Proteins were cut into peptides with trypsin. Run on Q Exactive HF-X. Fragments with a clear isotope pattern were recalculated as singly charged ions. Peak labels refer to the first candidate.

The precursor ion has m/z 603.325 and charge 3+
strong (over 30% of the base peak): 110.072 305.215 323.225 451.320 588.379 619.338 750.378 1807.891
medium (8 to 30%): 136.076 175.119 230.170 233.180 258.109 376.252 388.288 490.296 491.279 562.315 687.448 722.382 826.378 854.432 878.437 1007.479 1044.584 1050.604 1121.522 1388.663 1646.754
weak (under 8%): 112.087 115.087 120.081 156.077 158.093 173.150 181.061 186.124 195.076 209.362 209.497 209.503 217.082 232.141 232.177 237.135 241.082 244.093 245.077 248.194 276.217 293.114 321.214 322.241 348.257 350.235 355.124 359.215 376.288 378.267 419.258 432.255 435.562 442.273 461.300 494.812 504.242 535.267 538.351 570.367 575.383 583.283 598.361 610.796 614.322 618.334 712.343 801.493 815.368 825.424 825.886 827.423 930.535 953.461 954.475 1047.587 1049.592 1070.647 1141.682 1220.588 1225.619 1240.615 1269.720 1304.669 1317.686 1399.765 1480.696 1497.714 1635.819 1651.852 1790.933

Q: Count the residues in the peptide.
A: A total of 11 residues.

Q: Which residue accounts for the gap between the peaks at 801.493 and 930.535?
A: The spacing of 129.042 matches glutamate (E), whose residue mass is 129.043.

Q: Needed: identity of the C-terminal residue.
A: Lysine, K.

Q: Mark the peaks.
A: y1 = 451.320, y2 = 588.379, y3 = 687.448, y4 = 801.493, y5 = 930.535, y9 = 1317.686, b1 = 376.252, b2 = 491.279, b3 = 562.315, b4 = 619.338, b5 = 750.378, b6 = 878.437, b7 = 1007.479, b8 = 1121.522, b9 = 1220.588, y2-18 = 570.367, a1 = 348.257, a5 = 722.382, int. VH = 237.135, int. EN = 244.093, int. QE = 258.109, imm. H = 110.072, whole tag = 305.215

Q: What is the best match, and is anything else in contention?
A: (tmtpro)-ADAGMQENVHK(tmtpro) (prob. 99%)

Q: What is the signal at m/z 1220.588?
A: m/z 1220.588 is b9: the first 9 residues (ADAGMQENV), charge 1+.